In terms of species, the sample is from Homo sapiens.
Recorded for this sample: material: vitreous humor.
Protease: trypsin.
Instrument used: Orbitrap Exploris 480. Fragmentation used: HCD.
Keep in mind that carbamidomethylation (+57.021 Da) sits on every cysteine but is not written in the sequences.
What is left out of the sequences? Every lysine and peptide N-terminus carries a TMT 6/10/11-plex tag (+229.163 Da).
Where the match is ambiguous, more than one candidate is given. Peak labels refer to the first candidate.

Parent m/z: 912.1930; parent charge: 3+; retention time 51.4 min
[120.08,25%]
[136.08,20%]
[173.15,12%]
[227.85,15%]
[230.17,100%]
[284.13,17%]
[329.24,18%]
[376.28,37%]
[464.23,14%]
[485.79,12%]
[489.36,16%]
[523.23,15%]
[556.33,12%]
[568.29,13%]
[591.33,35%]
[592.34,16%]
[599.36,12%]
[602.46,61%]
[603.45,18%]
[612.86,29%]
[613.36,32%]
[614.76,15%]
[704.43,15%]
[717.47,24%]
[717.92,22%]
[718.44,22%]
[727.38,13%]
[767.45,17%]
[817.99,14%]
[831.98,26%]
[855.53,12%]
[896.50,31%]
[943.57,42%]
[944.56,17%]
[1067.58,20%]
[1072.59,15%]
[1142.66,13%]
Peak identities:
376.28  y1
489.36  y2
717.47  y4
943.57  y6
1072.59  y7
329.24  b1
591.33  b3
612.86  b6++
717.92  b8++
767.45  b9++
831.98  b10++
896.50  b11++
120.08  imm. F
230.17  tag ion
613.36  b6++ iso1
Possible identities:
* VFDEFKPLVEEPQ(deam)N(deam)LIK: 0.85
* VFDEFKPLVEEPQN(deam)LIK isolated at M+1: 0.15
Either deamidation, or the instrument picked a heavier isotope.
Chemical formula: C120[13C]12H207N22[15N]3O36; Monoisotopic mass: 2733.5449 Da; Precursor error: +4.5 ppm; Intensity explained: 55%; Cleavages seen: 10 of 16; Precursor neutral mass: 2733.557 Da